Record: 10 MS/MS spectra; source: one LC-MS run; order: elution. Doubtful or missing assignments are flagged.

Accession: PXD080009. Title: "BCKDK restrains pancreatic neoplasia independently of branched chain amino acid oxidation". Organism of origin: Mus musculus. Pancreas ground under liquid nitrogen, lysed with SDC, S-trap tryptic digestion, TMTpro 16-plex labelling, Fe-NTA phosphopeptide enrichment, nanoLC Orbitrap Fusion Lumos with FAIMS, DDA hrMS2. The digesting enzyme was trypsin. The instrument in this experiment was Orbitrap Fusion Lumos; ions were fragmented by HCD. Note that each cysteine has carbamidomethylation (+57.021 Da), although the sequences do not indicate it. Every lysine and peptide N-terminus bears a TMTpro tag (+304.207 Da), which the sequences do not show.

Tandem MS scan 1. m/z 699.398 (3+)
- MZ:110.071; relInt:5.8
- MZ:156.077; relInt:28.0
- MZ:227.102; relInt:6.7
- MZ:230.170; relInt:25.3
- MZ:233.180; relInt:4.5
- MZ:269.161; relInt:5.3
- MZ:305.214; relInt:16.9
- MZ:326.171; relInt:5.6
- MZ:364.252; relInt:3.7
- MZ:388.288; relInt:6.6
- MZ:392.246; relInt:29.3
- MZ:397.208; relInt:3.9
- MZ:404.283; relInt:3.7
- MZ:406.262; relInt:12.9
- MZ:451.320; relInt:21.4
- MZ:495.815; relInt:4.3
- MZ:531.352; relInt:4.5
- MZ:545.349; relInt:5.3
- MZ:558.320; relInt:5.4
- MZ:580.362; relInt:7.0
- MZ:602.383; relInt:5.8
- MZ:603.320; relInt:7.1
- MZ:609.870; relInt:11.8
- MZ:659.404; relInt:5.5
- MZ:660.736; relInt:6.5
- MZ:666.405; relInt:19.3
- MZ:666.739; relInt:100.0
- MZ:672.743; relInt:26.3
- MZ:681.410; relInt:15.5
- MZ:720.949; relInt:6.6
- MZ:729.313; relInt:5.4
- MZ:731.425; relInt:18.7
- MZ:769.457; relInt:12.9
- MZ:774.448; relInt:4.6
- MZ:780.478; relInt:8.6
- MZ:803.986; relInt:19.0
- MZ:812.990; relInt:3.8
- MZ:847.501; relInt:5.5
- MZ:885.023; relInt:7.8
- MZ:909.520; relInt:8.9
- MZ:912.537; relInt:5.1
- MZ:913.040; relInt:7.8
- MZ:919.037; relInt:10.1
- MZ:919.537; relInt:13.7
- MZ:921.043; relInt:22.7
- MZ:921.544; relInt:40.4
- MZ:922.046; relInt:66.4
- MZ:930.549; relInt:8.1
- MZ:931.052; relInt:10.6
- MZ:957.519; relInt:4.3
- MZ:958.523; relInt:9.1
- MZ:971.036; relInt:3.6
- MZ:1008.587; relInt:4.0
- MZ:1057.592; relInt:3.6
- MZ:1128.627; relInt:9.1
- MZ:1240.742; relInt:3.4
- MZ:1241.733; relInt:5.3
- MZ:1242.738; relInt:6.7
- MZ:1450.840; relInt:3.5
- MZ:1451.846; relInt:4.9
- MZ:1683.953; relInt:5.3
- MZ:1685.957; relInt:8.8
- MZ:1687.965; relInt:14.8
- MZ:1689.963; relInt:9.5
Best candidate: SPS[Phospho]KVEVTEK
Estimated probability: 98%
Modifications: phosphorylation on S3; Observed mass: 2095.172 Da; Residues the ladder does not order: P2-S3
Marked peaks: precursor-H3PO4+++ 666.739, b1 392.246, y1 451.320, y9-H3PO4++ 803.986, tag ion 305.214, y3 681.410, b6-H3PO4++ 609.870, y5 909.520, y4 780.478, y2 580.362, y7++ 720.949, b7-H3PO4++ 659.404, b3-H3PO4 558.320, b5-H3PO4++ 545.349, b9-H3PO4++ 774.448, b4-H3PO4++ 495.815, y6 1008.587, a1 364.252

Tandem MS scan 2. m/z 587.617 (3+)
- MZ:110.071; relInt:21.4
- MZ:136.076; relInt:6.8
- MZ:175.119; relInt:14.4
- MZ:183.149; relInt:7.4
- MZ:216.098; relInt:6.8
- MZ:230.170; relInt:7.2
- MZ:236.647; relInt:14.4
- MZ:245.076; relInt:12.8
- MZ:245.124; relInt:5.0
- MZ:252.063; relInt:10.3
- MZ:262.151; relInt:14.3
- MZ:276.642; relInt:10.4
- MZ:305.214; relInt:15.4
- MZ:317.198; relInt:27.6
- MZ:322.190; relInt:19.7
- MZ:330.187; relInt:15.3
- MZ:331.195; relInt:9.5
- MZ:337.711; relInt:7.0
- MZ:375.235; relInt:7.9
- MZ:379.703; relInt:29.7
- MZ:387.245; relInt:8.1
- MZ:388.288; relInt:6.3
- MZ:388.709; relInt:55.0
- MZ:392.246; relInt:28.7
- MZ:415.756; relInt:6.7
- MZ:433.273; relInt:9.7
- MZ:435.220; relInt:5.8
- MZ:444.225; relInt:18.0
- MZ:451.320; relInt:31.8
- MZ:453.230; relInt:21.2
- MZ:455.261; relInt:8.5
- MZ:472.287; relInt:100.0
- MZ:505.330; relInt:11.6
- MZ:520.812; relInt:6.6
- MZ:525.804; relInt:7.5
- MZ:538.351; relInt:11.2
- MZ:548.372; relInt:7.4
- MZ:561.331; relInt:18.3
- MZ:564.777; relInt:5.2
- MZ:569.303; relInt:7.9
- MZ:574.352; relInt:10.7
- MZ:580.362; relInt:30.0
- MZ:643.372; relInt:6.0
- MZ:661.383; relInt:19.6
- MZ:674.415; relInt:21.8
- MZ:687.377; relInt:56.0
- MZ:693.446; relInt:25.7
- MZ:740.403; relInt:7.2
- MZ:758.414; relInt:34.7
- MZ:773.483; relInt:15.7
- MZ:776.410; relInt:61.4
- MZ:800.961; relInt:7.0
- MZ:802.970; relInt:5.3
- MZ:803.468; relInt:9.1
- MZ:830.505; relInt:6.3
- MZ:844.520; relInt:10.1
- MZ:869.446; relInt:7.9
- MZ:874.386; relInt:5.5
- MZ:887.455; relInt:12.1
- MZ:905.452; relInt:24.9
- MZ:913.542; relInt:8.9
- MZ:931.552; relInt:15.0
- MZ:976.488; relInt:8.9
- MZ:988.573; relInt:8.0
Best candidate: SLS[Phospho]SDEATNPISR
Estimated probability: 70%
Next best: SLSS[Phospho]DEATNPISR (25%)
The peaks do not settle the modification site.
Observed mass: 1759.829 Da
Marked peaks for the leading candidate: y4 472.287, b5-H3PO4 776.410, y6 687.377, y7 758.414, b1 392.246, b6-H3PO4 905.452, b4-H3PO4 661.383, tag ion 305.214, y1 175.119, y4++ 236.647, y2 262.151, int(DE) 245.076, y8 887.455, b2 505.330, b3-H3PO4 574.352, b7-H3PO4 976.488, y4-NH3 455.261, y3 375.235, y8-H2O 869.446, y5-NH3 569.303, y7-H2O 740.403, int(TN) 216.098, b5 874.386, y2-NH3 245.124

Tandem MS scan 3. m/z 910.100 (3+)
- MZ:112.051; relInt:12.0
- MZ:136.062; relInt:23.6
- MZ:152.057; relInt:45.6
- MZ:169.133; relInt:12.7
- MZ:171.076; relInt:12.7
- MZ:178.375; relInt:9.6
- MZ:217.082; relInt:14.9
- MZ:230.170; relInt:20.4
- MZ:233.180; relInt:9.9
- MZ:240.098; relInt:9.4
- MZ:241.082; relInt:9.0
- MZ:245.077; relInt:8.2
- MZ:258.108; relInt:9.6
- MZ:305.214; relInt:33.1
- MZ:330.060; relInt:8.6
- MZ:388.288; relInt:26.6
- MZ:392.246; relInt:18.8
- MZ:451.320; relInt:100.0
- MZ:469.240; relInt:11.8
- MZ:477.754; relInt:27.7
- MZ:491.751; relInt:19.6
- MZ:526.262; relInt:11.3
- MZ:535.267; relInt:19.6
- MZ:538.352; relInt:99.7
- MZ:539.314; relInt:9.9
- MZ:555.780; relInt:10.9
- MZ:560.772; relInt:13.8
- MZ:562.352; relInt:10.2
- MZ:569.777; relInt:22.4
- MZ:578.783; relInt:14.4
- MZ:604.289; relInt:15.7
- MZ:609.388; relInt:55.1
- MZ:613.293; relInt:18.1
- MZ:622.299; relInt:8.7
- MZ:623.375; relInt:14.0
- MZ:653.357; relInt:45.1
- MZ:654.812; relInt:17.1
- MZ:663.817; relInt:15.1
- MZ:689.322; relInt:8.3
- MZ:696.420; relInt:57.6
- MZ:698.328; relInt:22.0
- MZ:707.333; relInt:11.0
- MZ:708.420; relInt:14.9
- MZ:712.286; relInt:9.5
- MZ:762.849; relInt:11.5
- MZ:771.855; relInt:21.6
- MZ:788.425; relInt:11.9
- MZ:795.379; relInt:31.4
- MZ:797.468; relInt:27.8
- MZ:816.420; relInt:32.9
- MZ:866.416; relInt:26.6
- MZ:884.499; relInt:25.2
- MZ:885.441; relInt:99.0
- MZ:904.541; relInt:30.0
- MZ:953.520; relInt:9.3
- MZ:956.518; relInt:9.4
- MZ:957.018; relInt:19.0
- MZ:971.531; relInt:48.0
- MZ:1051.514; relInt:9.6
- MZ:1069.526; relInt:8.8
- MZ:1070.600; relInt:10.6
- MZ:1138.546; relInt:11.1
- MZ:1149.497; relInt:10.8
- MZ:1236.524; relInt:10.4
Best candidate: SFNYS[Phospho]PSSSTSEVSSTSASK
Estimated probability: 99%
Modifications: phosphorylation on S5; Observed mass: 2727.278 Da; Residues the ladder does not order: S5-E12
Marked peaks: y1 451.320, y2 538.352, b5-H3PO4 885.441, y4 696.420, y3 609.388, y7 971.531, b3 653.357, tag ion 305.214, b4 816.420, y5 797.468, y7-NH3++ 477.754, y6 884.499, b1 392.246, int(SE) 217.082, a4 788.425, b7-H2O 1149.497, y8 1070.600, b8-H2O 1236.524, b2 539.314, y7-H2O 953.520, b7-H3PO4 1069.526

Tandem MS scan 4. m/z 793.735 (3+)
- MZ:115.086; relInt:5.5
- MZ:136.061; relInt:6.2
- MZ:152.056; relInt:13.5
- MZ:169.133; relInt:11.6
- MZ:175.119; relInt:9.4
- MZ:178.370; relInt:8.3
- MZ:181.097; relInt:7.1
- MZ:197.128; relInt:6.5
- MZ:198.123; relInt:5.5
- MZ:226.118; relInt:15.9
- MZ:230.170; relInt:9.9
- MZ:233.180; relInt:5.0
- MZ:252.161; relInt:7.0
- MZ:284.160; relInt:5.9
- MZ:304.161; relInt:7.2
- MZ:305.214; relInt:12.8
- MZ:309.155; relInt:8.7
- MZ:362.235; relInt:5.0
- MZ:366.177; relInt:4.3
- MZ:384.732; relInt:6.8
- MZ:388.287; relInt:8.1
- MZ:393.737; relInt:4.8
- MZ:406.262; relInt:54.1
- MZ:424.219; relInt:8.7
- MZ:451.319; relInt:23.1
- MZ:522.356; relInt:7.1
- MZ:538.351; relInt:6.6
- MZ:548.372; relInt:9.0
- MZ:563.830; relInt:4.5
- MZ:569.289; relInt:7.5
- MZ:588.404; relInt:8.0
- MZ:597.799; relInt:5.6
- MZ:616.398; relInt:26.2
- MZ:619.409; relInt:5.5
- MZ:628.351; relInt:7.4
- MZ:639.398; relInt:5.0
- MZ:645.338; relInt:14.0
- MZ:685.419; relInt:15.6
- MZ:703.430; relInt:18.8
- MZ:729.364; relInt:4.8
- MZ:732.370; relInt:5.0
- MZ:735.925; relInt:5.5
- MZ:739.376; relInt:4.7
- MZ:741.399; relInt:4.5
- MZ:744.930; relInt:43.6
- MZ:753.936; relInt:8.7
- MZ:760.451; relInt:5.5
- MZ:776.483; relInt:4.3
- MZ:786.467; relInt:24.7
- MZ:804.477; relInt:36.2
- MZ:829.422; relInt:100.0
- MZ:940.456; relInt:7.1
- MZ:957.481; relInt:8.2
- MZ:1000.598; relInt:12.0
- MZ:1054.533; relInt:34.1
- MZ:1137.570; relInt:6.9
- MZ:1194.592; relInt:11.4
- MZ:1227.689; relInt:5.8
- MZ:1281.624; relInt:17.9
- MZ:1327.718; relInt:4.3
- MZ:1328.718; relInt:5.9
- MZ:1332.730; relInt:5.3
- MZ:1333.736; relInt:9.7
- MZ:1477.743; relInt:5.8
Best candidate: TPISTPVSGT[Phospho]PQPSPMIER
Estimated probability: 98%
Modifications: phosphorylation on T10; Observed mass: 2378.183 Da; Residues the ladder does not order: P2-I3, P6-V7, S8-T10, P15-I17
Marked peaks: y7 829.422, b1 406.262, b5 804.477, y9 1054.533, b3 616.398, b5-H2O 786.467, b4 703.430, y12-H3PO4 1281.624, int(PQ) 226.118, b4-H2O 685.419, y5 645.338, tag ion 305.214, b7 1000.598, int(PV-CO) 169.133, y11-H3PO4 1194.592, y1 175.119, y8 957.481, a3 588.404, y10-H3PO4++ 569.289, y2 304.161, y8-NH3 940.456, y10-H3PO4 1137.570, int(PV) 197.128, int(PVS) 284.160, b10-H3PO4 1227.689, y14-H3PO4 1477.743, y11-H3PO4++ 597.799, int(PQ-CO) 198.123, y6 732.370, y14-H3PO4++ 739.376, a5 776.483

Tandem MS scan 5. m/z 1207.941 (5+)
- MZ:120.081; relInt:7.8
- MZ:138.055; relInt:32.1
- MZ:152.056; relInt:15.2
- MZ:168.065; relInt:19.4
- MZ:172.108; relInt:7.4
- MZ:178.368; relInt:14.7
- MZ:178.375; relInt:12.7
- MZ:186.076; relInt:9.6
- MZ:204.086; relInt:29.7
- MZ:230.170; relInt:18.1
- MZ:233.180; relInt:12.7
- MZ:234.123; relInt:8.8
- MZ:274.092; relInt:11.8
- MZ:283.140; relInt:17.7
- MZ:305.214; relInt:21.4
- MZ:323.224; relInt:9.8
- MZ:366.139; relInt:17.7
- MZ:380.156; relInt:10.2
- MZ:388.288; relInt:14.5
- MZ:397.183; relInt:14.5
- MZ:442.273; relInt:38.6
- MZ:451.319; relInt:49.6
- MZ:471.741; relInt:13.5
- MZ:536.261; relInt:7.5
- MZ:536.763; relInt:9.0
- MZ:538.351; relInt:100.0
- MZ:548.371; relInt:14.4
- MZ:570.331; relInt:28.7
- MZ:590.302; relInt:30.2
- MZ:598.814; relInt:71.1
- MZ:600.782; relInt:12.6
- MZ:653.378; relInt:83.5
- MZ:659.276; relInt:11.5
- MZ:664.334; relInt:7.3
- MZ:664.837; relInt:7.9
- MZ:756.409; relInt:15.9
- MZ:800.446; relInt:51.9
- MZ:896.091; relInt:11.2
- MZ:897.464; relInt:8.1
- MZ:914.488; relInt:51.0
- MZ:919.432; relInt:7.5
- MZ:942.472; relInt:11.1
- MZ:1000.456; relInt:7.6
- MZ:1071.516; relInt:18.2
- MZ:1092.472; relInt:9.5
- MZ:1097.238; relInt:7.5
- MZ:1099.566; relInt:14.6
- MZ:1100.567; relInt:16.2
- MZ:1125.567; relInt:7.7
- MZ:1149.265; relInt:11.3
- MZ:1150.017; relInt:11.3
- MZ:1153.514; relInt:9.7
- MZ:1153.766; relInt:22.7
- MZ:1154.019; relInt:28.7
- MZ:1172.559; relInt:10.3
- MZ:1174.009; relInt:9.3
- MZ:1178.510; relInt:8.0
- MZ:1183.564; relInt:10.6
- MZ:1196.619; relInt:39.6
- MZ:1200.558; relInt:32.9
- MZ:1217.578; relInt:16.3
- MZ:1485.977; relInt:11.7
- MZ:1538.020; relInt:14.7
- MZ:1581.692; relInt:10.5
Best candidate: HQWGEEEPNSQMEKDHNS[Phospho]EDEDEDKYADDIDMPGQNFDSK
Estimated probability: 75%
Next best: HQWGEEEPNS[Phospho]QMEKDHNSEDEDEDKYADDIDMPGQNFDSK (10%); none of these (15%)
The peaks do not settle the modification site.
Observed mass: 6034.669 Da
Marked peaks for the leading candidate: y2 538.351, y3 653.378, y8++ 598.814, y4 800.446, y5 914.488, y1 451.319, y8 1196.619, b1 442.273, b7 1200.558, y8-NH3++ 590.302, b2 570.331, tag ion 305.214, b6 1071.516, int(PGQ) 283.140, b15++ 1217.578, y7 13C 1100.567, b3 756.409, y7 1099.566, int(PGQN) 397.183, b5++ 471.741, b7++ 600.782, int(PGQNFD) 659.276, b5 942.472, a7 1172.559, b6++ 13C 536.763, y5-NH3 897.464, y9++ 13C 664.837, imm. F 120.081, b6++ 536.261, y9++ 664.334

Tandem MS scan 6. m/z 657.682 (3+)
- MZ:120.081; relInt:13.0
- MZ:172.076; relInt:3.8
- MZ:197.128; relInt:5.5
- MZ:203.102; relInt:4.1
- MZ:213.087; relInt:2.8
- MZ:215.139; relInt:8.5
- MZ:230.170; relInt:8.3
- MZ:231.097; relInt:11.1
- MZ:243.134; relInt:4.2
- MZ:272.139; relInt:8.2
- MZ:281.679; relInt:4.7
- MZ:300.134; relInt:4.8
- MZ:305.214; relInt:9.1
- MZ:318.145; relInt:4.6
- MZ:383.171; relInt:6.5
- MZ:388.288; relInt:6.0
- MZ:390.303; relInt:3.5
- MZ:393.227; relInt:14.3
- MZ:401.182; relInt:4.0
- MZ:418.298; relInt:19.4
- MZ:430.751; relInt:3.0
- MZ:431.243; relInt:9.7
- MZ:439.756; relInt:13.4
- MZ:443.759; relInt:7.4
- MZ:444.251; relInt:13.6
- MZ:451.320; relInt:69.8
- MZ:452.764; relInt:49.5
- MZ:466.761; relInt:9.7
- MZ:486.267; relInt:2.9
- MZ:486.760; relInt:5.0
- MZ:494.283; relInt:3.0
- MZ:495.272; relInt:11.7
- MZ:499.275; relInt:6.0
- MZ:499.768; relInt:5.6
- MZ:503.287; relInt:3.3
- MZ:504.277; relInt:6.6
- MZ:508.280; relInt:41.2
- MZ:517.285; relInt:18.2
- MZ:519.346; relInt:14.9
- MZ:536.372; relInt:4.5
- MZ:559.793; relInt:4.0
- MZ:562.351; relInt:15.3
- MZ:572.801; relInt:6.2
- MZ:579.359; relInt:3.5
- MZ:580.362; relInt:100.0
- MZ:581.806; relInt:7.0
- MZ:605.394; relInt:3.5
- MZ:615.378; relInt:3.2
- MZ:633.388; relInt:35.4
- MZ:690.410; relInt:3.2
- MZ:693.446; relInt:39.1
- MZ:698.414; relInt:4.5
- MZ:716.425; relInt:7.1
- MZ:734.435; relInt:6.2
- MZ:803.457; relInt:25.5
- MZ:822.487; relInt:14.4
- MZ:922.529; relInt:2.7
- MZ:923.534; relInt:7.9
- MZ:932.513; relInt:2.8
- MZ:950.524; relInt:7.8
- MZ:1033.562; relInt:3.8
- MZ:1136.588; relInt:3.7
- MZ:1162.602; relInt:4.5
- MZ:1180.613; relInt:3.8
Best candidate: LTNTS[Phospho]FTEIEK
Estimated probability: 98%
Modifications: phosphorylation on S5; Observed mass: 1970.024 Da; Residues the ladder does not order: S5-F6
Marked peaks: y2 580.362, y1 451.320, y3 693.446, b3 633.388, b5-H3PO4 803.457, b1 418.298, y2-H2O 562.351, b2 519.346, y4 822.487, imm. F 120.081, int(TE) 231.097, tag ion 305.214, int(EI-CO) 215.139, y5 923.534, b6-H3PO4 950.524, b4-H2O 716.425, b4 734.435, y2-H2O++ 281.679, int(EI) 243.134, int(TE-CO) 203.102, b8-H3PO4 1180.613, a1 390.303, a3 605.394, b3-H2O 615.378, int(TE-H2O) 213.087

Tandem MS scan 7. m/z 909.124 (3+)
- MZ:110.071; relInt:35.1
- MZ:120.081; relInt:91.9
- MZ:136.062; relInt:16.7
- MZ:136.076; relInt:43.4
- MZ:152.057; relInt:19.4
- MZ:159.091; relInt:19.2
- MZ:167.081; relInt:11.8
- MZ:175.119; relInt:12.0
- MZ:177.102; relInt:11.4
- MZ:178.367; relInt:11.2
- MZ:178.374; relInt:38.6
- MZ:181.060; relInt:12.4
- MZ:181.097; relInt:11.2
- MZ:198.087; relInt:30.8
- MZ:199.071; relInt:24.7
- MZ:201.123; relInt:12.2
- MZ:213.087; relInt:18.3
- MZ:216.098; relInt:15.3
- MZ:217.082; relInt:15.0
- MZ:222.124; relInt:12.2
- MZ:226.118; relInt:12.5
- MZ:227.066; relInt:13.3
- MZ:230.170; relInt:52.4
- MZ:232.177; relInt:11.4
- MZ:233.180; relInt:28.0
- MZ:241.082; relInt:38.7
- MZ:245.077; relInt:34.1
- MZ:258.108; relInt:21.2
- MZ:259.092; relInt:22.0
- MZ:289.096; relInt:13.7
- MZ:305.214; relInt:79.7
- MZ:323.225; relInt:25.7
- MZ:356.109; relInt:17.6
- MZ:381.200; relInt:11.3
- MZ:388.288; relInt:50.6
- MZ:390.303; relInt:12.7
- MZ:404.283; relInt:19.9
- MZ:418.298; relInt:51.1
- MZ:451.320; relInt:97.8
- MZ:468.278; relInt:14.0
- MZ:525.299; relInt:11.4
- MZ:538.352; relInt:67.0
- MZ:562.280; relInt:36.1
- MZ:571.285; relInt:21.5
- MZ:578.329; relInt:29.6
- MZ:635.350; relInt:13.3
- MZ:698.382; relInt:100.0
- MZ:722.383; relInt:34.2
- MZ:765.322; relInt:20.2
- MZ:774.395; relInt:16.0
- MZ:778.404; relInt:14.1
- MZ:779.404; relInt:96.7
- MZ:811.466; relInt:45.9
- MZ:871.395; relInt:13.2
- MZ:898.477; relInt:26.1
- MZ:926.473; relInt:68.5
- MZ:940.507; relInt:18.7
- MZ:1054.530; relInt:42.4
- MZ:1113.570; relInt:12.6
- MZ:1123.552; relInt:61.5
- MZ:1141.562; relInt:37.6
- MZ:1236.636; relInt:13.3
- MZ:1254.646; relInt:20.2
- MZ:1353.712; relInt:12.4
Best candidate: LCGSGFQSIVSGCQEICSK
Estimated probability: 99%
Modifications: only the fixed ones; Observed mass: 2724.350 Da; Residues the ladder does not order: S11-Q14
Marked peaks: y3 698.382, y1 451.320, b5 779.404, imm. F 120.081, tag ion 305.214, b6 926.473, y2 538.352, b8-H2O 1123.552, b1 418.298, y4 811.466, b7 1054.530, b8 1141.562, b4 722.383, int(QS-H2O) 198.087, b2 578.329, a6 898.477, int(QE) 258.108, b9 1254.646, y5 940.507, int(QS) 216.098, int(CQ) 289.096, b9-H2O 1236.636, b3 635.350, a1 390.303, a8 1113.570, b10 1353.712, int(SI) 201.123

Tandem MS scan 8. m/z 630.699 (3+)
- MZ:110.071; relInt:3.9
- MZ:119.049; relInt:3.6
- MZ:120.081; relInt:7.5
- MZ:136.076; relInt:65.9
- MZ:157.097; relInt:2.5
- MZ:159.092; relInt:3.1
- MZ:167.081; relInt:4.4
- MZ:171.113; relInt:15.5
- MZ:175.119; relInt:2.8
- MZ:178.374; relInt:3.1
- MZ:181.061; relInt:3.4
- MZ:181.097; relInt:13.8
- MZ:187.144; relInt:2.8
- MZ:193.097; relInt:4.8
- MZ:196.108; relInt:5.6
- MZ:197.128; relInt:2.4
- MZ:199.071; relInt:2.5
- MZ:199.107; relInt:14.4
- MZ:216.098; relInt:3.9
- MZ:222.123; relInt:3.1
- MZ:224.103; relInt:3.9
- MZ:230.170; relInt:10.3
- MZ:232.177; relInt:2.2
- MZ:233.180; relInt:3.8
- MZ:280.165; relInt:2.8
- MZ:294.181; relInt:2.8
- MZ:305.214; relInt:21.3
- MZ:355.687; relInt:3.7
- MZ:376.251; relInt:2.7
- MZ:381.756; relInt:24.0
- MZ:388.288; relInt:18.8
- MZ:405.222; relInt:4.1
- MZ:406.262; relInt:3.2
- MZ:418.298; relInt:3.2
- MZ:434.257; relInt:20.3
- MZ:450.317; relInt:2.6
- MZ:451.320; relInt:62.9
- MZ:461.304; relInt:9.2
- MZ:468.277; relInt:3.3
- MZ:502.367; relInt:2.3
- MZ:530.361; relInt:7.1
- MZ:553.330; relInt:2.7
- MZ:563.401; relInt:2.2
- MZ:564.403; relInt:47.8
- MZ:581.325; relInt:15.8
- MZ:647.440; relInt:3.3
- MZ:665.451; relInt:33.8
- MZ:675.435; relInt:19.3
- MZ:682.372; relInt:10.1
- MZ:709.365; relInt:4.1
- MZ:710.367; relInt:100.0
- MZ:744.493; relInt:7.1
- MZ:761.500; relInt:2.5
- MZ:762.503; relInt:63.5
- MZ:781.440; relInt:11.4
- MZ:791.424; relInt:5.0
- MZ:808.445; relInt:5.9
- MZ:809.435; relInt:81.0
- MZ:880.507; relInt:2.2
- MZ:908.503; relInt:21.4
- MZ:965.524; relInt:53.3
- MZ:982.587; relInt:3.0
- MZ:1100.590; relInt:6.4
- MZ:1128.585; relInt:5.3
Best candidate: EFEVVGYPTLK
Estimated probability: 99%
Modifications: only the fixed ones; Observed mass: 1889.075 Da; Residues the ladder does not order: none
Marked peaks: b3 710.367, b4 809.435, imm. Y 136.076, y4 762.503, y1 451.320, b6 965.524, y2 564.403, y3 665.451, y4++ 381.756, b5 908.503, tag ion 305.214, b1 434.257, b2 581.325, int(PT-CO) 171.113, int(PT) 199.107, int(PT-H2O) 181.097, a4 781.440, a3 682.372, imm. F 120.081, y4-H2O 744.493, a7 1100.590, b7 1128.585, b4-H2O 791.424, y3-H2O 647.440, a1 406.262, y6 982.587, a2 553.330, int(VG) 157.097, a5 880.507

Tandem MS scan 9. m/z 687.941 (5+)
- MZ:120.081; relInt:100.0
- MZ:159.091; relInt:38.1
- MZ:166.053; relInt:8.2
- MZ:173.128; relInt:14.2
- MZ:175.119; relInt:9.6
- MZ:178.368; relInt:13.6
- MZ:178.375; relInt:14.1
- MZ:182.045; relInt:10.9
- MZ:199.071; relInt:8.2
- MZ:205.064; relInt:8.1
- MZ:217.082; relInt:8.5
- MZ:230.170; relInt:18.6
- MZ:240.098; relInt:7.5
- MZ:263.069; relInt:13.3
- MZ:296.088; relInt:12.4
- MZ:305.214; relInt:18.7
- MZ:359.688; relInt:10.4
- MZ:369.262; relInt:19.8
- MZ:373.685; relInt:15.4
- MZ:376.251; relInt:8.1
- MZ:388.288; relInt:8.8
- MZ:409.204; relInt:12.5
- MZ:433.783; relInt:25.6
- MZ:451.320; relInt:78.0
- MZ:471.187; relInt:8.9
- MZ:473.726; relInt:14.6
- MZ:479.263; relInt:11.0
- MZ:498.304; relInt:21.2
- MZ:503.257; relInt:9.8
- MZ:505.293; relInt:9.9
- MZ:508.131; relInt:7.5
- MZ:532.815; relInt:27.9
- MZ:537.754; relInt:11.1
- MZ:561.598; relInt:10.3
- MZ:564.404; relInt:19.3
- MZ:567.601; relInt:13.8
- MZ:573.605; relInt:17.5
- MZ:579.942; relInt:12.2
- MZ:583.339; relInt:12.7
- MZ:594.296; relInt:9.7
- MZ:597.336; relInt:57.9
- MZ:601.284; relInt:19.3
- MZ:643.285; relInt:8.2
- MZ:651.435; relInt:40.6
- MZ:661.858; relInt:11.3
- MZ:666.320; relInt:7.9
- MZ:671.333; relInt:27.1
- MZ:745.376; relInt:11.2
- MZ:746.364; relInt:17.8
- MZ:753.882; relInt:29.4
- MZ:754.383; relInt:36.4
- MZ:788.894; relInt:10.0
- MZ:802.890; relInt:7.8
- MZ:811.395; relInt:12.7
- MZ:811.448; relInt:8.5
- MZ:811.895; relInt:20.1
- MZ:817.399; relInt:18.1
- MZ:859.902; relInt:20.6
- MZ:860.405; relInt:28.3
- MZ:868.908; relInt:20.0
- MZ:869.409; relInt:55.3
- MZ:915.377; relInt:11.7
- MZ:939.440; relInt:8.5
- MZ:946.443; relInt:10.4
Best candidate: AEDS[Phospho]GAEQLASEIEPSREESWVSIK
Estimated probability: 90%
Modifications: phosphorylation on S4; Observed mass: 3434.669 Da; Residues the ladder does not order: D3-A6, E7-E14, P15-V22
Marked peaks: y1 451.320, y3 651.435, imm. W 159.091, y2 564.404, tag ion 305.214, b6-H3PO4 817.399, b5-H3PO4 746.364, b6 915.377, b7-H3PO4 946.443, b2 505.293, y11++ 811.448, b1 376.251

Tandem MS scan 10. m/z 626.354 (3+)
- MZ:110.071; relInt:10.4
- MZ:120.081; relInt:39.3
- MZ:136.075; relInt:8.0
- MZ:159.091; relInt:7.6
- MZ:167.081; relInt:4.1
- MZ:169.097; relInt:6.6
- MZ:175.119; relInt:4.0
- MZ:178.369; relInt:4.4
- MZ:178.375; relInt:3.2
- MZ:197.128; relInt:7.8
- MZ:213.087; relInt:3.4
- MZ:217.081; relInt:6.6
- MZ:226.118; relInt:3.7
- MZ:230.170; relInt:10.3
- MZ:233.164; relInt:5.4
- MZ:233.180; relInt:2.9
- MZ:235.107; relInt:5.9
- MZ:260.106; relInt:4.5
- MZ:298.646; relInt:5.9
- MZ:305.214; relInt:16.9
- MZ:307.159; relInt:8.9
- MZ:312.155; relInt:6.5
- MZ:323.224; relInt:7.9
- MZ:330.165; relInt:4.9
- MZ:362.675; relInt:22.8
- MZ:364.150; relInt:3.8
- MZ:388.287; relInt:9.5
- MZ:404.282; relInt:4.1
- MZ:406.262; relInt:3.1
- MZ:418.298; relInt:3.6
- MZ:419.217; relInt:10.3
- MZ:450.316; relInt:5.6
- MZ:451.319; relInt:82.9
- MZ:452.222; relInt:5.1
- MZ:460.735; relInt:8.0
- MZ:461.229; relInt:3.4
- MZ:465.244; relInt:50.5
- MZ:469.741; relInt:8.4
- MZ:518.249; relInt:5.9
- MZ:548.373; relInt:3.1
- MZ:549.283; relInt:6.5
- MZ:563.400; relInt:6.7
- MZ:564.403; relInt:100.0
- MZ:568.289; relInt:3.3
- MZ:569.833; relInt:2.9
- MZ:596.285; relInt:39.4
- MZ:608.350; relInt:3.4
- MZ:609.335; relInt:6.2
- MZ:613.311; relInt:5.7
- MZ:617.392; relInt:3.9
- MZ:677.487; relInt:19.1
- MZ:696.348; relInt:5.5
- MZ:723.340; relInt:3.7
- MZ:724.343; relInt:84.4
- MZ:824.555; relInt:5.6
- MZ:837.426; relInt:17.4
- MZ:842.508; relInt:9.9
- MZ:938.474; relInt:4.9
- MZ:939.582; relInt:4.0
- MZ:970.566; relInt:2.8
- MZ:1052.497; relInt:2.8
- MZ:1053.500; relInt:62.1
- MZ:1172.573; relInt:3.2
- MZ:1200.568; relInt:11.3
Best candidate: CMQLTDFILK
Estimated probability: 99%
Modifications: only the fixed ones; Observed mass: 1876.040 Da; Residues the ladder does not order: none
Marked peaks: y2 564.403, b3 724.343, y1 451.319, b6 1053.500, b1 465.244, b2 596.285, imm. F 120.081, y3 677.487, b4 837.426, tag ion 305.214, b7 1200.568, int(TD) 217.081, int(LTD-H2O) 312.155, y4 824.555, a3 696.348, int(LTD) 330.165, b5 938.474, int(MQ) 260.106, y5 939.582, int(TDF) 364.150, a2 568.289, a7 1172.573